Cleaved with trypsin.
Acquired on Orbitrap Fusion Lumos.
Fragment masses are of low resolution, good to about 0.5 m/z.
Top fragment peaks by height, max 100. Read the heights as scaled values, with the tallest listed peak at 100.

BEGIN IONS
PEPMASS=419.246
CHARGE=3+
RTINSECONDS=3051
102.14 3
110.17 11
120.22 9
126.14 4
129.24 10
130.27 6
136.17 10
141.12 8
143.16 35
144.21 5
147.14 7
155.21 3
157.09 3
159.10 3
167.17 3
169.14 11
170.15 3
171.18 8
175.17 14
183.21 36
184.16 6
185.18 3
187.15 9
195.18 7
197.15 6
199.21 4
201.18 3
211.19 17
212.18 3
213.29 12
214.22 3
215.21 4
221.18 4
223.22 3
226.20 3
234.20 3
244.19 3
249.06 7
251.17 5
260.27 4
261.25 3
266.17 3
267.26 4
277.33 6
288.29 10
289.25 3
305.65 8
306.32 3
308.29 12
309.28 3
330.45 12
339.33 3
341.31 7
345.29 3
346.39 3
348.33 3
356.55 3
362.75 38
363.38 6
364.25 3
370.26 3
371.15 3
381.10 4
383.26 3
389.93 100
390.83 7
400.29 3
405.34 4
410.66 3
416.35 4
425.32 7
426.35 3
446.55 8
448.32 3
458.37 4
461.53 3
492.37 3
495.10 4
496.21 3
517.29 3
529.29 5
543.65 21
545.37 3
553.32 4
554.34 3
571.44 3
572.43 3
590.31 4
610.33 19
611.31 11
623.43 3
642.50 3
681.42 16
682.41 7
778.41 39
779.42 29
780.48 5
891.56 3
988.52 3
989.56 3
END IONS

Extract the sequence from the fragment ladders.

The precursor is at m/z 419.246, its charge is 3+, and its neutral mass is 1254.716 Da.

y series, read from the C-terminus, starting from water plus a proton (19.018):
y1 175.17: +156.15 = R
y2 288.29: +113.12 = L/I
y3 425.32: +137.03 = H
y? 553.32: +128.00 = a gap consistent with K/Q, or A + G
y? 610.33: +57.01 = G
y? 681.42: +71.09 = A
y? 778.41: +96.99 = P
y? 891.56: +113.15 = L/I
y? 988.52: +96.96 = P
How far from the last y ion to MH+? 267.20 = unidentified residues

Reading, N- to C-terminus: (267.20 Da)PLPAG(128.00 Da)HLR (unresolved stretches are given as masses). L is written for L/I.

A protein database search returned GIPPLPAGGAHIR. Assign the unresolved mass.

GIP accounts for the 267.20 gap (calc. 267.158).
GA accounts for the 128.00 gap (calc. 128.059).
Its calculated mass is 1254.720 Da, and the precursor gives 1254.716.

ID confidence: 99%
Fragment ions:
imm H: 110.17
a2: 143.16
b2: 171.18
y1: 175.17
b4^2+: 183.21
y3^2+: 213.29
y2: 288.29
y10^3+: 330.45
y11^3+: 362.75
y8^2+: 389.93
y3: 425.32
y3 M+1: 426.35
y9^2+: 446.55
y11^2+: 543.65
y5: 553.32
y6: 610.33
y7: 681.42
y7 M+1: 682.41
y8: 778.41
y9: 891.56
y10: 988.52